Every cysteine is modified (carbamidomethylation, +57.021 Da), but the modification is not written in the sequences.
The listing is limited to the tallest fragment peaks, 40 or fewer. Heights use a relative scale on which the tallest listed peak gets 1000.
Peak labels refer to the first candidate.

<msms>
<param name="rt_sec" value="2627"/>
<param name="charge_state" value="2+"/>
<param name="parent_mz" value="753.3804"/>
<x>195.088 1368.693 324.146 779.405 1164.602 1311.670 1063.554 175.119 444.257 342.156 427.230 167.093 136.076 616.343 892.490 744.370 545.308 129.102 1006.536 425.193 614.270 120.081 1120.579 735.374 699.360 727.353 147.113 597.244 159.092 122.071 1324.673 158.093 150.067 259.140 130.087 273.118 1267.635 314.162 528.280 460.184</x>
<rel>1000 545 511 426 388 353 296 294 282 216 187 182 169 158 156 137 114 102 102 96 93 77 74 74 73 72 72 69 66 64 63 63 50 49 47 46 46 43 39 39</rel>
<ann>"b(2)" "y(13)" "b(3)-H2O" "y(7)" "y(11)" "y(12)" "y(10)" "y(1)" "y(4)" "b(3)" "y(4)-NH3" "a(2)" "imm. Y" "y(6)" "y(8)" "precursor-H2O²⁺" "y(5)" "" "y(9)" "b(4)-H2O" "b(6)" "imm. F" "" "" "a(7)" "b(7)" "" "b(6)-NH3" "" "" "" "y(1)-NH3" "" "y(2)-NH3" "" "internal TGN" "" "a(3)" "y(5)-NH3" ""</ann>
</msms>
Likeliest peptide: HGFTGNIYATPATR - secure, 99%
Elemental formula: C67H100N20O20; Precursor error: +2.6 ppm; Explained intensity: 90%; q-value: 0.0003; Measured neutral mass: 1504.746 Da

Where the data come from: Source species: Treponema denticola ATCC 35405. Sample conditions: strain: ATCC 35405. Protein cleavage by trypsin. The instrument was Q Exactive, and the fragmentation method was HCD.